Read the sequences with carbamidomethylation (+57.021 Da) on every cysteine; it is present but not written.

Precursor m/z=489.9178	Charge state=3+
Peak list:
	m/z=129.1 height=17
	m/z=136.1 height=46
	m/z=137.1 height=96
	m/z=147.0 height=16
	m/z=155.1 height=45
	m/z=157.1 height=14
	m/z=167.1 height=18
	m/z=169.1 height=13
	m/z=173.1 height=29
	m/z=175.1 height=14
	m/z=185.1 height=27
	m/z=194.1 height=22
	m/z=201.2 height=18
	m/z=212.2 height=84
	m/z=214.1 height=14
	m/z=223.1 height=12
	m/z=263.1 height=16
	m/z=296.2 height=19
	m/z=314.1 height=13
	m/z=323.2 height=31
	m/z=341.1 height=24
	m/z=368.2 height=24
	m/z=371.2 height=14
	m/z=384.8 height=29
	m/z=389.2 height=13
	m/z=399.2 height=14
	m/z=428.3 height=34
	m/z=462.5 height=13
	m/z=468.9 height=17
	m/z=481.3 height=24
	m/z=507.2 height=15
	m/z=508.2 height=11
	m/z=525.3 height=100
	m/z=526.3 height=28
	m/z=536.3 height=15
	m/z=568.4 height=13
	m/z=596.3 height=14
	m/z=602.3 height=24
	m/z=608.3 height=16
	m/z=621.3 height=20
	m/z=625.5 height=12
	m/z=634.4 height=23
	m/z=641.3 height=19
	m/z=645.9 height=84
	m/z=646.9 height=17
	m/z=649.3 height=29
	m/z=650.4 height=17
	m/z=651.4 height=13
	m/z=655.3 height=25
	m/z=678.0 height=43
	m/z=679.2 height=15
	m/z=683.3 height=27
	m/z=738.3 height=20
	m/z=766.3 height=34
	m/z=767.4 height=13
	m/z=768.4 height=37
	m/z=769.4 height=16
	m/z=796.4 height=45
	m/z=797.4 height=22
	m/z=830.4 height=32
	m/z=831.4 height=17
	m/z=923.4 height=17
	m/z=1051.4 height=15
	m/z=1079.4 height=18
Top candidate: ISNR(+10)PAFM(ox)PSEGK(+8)
Reliability: 50%
Could also be: LSNR(+10)PAFM(ox)PSEGK(+8) - 50%
Mass alone cannot separate the I and L versions.
Observed mass: 1466.732 Da
Matched peaks, assuming the first:
| m/z | ion |
|---|---|
| 155.1 | y1 |
| 212.2 | y2 |
| 341.1 | y3 |
| 428.3 | y4 |
| 525.3 | y5 |
| 263.1 | y5(2+) |
| 634.4 | y11(2+) |
| 678.0 | y12(2+) |
| 201.2 | b2 |
| 481.3 | b4 |
| 649.3 | b6 |
| 796.4 | b7 |
| 137.1 | y1-18 |
| 194.1 | y2-18 |
| 323.2 | y3-18 |
| 655.3 | y6-17 |
| 625.5 | y11-18(2+) |
| 173.1 | a2 |
| 526.3 | y5 isotope |
| 797.4 | b7 isotope |

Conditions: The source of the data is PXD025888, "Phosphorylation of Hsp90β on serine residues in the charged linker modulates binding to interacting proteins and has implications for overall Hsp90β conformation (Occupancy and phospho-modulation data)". The sample analysed here came from Homo sapiens. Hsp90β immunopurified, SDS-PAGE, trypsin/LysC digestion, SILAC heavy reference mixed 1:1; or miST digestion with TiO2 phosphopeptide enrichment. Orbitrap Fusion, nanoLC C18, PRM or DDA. The instrument used was Orbitrap Fusion. MS2 resolution: low (0.5 m/z tolerance).